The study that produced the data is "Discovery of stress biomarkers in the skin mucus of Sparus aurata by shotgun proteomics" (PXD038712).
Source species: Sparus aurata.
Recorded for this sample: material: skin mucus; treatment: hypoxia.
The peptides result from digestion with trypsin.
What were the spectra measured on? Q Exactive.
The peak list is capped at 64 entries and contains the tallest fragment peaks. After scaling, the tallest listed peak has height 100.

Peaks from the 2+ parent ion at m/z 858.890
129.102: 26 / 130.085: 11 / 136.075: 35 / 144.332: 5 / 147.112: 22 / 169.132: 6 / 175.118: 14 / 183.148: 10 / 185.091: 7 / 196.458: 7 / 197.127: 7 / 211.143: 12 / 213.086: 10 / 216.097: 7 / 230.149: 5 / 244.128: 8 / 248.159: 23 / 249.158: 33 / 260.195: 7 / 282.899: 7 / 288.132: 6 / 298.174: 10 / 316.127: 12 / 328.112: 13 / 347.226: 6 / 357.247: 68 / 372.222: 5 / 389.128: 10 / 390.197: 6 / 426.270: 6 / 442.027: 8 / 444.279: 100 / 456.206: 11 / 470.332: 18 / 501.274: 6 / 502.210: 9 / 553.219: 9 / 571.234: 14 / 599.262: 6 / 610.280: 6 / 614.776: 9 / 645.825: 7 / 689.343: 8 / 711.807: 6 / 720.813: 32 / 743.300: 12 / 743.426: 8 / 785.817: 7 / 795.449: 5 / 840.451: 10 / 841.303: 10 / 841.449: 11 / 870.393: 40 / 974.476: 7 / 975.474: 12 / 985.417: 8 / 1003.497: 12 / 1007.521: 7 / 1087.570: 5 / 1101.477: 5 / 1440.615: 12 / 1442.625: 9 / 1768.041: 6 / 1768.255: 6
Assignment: YLPDDKDPYGYNEK - confident, 99%
Mods: none
Formula: C78H109N17O27
Calculated mass: 1715.7679 Da
Intensity explained: 33%
Backbone bonds with an ion: 7 of 13
From protein: REL proto-onco, NF-kB subunit (REL, A0A671VLY6)
Taxon: Sparus aurata
Neutral mass: 1715.765 Da
Order not shown by the fragments: Y1-L2, P3-D4, D5-K6, P8-Y9, G10-Y11, N12-E13
Interpreted peaks: 147.11 (y1), 390.20 (y3), 610.28 (y5), 870.39 (y7), 985.42 (y8), 614.78 (y10 2+), 1440.62 (y12), 720.81 (y12 2+), 129.10 (y1-H2O), 130.09 (y1-NH3), 711.81 (y12-H2O 2+), 249.16 (a2), 328.11 (PDD internal), 456.21 (PDDK internal), 571.23 (PDDKD internal), 136.08 (Y immonium)